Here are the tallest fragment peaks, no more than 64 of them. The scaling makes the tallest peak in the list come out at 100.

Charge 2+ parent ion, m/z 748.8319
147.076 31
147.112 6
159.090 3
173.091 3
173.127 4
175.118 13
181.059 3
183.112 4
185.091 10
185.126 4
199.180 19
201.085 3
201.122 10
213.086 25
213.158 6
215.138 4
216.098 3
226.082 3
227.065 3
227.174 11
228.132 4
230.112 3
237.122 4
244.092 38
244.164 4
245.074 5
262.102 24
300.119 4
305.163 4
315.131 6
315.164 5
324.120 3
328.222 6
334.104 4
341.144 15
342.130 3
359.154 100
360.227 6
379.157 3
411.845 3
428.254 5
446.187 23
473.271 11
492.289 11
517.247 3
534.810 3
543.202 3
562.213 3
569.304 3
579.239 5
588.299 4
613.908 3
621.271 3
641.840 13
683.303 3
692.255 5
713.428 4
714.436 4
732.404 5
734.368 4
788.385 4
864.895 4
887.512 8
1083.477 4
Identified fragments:
359.154 y3+
244.092 y2-H2O+
147.076 y1+
213.086 int(PD)
262.102 y2+
446.187 y4+
199.180 a2+
341.144 y3-H2O+
227.174 b2+
473.271 b4-H2O+
185.091 int(SP)
328.222 b3+
315.131 int(NEA)
245.074 y2-NH3+
692.255 y6+
215.138 int(IT)
334.104 int(MDS)
300.119 int(DSP)
734.368 b6+
788.385 b7-NH3+
588.299 b5-NH3+
342.130 y3-NH3+
201.085 int(EA)
543.202 y5-H2O+
379.157 int(TYN)
173.091 int(EA-CO)
Sequence: IITYNEAMDSPDQ (99%)
Molecular formula: C63H97N15O25S; Theoretical neutral mass: 1495.6501 Da; Cleavages seen: 8 of 12

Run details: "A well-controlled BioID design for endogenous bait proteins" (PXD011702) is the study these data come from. Source species: Homo sapiens. Sample details: strain: HCT116; material: cells; treatment: doxorubicin and biotin; dose: doxorubicin 1 µM; biotin 50 µM; time: 24 h; medium: McCoy's 5A with dialyzed FBS; extract: streptavidin enrichment of biotinylated proteins. Digestion was done with trypsin. The peptides were measured on Q Exactive. Where isotope peaks gave a fragment's charge, it was converted to its singly charged m/z.